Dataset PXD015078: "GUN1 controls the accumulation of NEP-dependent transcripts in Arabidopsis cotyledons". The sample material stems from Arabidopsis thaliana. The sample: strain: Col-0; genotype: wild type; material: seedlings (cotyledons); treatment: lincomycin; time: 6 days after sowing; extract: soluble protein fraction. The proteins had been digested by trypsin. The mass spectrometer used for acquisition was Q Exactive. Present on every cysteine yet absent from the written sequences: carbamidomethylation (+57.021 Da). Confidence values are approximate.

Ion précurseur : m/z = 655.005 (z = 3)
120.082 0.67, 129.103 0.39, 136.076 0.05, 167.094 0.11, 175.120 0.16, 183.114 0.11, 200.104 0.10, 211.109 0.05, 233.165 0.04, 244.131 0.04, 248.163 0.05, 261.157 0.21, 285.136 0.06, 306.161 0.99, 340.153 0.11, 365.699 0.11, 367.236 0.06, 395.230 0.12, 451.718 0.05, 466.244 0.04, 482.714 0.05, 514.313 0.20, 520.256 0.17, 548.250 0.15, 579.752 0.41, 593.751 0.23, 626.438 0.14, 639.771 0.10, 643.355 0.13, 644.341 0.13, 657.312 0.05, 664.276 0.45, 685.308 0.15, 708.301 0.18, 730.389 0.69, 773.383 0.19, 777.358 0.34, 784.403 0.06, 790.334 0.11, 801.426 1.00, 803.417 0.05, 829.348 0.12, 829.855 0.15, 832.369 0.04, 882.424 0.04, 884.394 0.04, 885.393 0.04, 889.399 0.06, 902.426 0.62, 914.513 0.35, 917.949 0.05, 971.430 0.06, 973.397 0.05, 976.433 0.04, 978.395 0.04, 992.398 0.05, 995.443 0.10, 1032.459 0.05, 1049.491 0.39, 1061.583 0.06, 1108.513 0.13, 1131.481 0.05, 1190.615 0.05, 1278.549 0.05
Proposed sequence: KAASQSAEEFLASENRPK - high, 99%
PTMs: none; Chemical formula: C83H135N25O30; Calculated monoisotopic mass: 1961.9807 Da; Bonds covered: 10 of 17; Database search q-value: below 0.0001; Neutral mass: 1961.993 Da; Order not shown by the fragments: A3-A7, N15-K18
Fragment assignments: y4 514.313, y5 643.355, y6 730.389, y6^2+ 365.699, y7 801.426, y8 914.513, y9 1061.583, y10 1190.615, y16^2+ 882.424, y17^2+ 917.949, b7 644.341, b8 773.383, b9 902.426, b9^2+ 451.718, b10 1049.491, y1-H2O 129.103, y7-NH3 784.403, b2-NH3 183.114, b9-NH3 885.393, b10-NH3 1032.459, imm(F) 120.082